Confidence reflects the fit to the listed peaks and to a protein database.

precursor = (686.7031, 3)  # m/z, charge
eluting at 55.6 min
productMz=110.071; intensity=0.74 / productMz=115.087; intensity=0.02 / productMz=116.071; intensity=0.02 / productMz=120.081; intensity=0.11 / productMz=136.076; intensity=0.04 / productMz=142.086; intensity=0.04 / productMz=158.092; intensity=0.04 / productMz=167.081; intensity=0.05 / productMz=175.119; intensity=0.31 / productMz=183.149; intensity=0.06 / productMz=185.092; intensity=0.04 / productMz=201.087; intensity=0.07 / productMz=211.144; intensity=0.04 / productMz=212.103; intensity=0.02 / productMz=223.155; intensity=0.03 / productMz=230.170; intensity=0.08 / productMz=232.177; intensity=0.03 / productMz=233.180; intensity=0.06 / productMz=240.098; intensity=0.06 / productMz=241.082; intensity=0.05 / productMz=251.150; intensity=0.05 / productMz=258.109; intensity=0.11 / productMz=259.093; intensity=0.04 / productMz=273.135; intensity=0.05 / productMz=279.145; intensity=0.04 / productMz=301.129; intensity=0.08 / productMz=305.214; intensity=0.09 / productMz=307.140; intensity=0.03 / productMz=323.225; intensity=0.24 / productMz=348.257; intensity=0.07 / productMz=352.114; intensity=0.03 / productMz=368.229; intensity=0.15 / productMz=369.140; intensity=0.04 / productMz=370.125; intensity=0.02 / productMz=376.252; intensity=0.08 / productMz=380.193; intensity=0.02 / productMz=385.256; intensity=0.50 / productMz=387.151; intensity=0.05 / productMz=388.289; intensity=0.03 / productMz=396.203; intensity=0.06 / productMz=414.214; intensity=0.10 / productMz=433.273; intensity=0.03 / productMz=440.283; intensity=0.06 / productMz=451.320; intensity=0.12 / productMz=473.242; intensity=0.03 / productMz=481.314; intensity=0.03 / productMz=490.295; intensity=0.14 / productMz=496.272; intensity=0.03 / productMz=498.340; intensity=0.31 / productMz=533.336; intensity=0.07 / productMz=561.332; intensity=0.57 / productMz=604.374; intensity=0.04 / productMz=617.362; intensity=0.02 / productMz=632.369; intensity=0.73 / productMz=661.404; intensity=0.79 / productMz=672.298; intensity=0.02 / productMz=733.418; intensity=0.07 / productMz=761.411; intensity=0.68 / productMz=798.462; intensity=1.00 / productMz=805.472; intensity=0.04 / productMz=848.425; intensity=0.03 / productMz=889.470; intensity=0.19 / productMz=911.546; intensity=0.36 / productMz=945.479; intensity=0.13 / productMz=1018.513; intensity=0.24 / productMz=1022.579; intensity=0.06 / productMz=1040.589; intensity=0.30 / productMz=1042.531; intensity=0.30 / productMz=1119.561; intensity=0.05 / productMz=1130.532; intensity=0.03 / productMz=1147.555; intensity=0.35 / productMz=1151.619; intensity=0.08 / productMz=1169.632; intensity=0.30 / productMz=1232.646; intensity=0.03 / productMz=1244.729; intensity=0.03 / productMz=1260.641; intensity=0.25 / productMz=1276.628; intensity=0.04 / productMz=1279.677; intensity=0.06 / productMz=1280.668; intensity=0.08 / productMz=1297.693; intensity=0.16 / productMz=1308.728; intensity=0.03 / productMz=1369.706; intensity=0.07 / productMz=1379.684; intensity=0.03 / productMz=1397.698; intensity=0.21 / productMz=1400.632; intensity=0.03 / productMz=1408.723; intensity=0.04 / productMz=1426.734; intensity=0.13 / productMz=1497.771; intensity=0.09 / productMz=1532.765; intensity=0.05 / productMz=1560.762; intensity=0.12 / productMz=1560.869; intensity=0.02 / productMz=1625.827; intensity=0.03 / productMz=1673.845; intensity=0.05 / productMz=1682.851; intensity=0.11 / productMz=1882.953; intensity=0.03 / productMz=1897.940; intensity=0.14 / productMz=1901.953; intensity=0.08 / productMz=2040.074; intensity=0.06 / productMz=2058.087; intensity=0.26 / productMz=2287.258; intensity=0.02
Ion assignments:
ion	m/z
y1+ +R	175.119
y3+ +PI	385.256
y4+ +I	498.340
y5+ +Y	661.404
y6+ +H	798.462
y7+ +L	911.546
y8+ +E	1040.589
y9+ +E	1169.632
y10+ +Q	1297.693
y11+ +E	1426.734
y12+ +A	1497.771
y14+ +GA	1625.827
y15+ +G	1682.851
b1+ +(+304.21)-A	376.252
b2+ +G	433.273
b3+ +G	490.295
b4+ +A	561.332
b5+ +A	632.369
b6+ +E	761.411
b7+ +Q	889.470
b8+ +E	1018.513
b9+ +E	1147.555
b10+ +L	1260.641
b11+ +H	1397.698
b12+ +Y	1560.762
b13+ +I	1673.845
y1-NH3+	158.092
y3-NH3+	368.229
y4-NH3+	481.314
y8-H2O+	1022.579
y9-H2O+	1151.619
y10-H2O+	1279.677
y10-NH3+	1280.668
y11-H2O+	1408.723
b9-NH3+	1130.532
b11-H2O+	1379.684
a1+	348.257
a4+	533.336
a5+	604.374
a6+	733.418
a9+	1119.561
a10+	1232.646
a11+	1369.706
a12+	1532.765
precursor+	2058.087
internal IP-CO	183.149
internal AE	201.087
internal IP	211.144
internal LH-CO	223.155
internal EQ-H2O	240.098
internal EE-H2O	241.082
internal LH	251.150
internal EQ	258.109
internal EE	259.093
internal HY-CO	273.135
internal HY	301.129
internal EQE-H2O	369.140
internal ELH	380.193
internal EQE	387.151
internal LHY	414.214
imm. H	110.071
imm. Y	136.076
whole tag	305.214
Ranking:
#1 (+304.21)-AGGAAEQEELHYIPIR - 0.99
Elemental formula: C85[13C]7H145N23[15N]2O28
Error: +0.4 ppm
Matched intensity: 83%
Backbone bonds with an ion: 14 of 15
From protein: Serine/threonine-protein kinase Nek9 (Nek9, A0A8I6AQL7)
Position in protein: 40-55
Precursor neutral mass: 2057.087 Da
Order taken from the database: P14-I15

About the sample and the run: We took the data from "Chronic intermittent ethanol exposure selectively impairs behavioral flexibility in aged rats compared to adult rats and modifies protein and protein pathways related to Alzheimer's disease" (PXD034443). The sample originates from Rattus norvegicus. Enzyme: trypsin. Measured on Q Exactive HF.